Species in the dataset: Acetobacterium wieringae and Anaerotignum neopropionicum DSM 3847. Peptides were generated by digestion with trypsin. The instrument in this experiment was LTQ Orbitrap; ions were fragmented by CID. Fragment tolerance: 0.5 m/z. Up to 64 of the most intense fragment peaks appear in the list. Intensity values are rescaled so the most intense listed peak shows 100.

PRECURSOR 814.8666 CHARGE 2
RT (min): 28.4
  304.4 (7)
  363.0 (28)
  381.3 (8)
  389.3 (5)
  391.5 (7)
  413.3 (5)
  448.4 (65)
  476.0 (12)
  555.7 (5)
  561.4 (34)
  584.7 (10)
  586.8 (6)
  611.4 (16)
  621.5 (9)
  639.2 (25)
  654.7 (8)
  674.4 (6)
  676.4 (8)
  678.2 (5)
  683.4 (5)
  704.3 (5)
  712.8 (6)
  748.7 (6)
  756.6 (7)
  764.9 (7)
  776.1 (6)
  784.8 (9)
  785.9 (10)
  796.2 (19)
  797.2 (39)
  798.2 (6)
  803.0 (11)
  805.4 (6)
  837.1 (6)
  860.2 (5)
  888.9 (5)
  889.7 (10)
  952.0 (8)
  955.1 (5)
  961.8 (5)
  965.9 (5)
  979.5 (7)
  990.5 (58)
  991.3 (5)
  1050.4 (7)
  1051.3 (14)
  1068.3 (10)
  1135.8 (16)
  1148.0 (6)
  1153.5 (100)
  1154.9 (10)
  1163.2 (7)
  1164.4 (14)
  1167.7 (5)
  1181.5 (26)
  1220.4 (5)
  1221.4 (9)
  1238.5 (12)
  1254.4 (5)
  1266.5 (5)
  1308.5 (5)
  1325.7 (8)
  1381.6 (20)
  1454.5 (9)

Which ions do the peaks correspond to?
448.4 (y4) | 561.4 (y5) | 889.7 (y8) | 990.5 (y9) | 1153.5 (y10) | 1266.5 (y11) | 1381.6 (y12) | 363.0 (b3) | 476.0 (b4) | 639.2 (b5) | 1068.3 (b9) | 1181.5 (b10) | 1238.5 (b11) | 1325.7 (b12) | 1454.5 (b13) | 837.1 (b7-H2O) | 1050.4 (b9-H2O) | 1051.3 (b9-NH3) | 1164.4 (b10-NH3) | 1220.4 (b11-H2O) | 1221.4 (b11-NH3) | 1308.5 (b12-NH3) | 611.4 (a5) | 991.3 (y9 13C)

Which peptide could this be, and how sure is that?
1) SC[Carbamidomethyl]DIYTDNVLGSER (prob. 99%)

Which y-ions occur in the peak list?
y4, y5, y8, y9, y10, y11 and y12.

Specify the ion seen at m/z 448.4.
m/z 448.4 is due to y4, that is, the last 4 residues (GSER), charge 1+.

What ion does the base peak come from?
Ion: y10. m/z: 1153.5. Corresponds to the last 10 residues (YTDNVLGSER), charge 1+.

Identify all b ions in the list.
b3, b4, b5, b9, b10, b11, b12 and b13.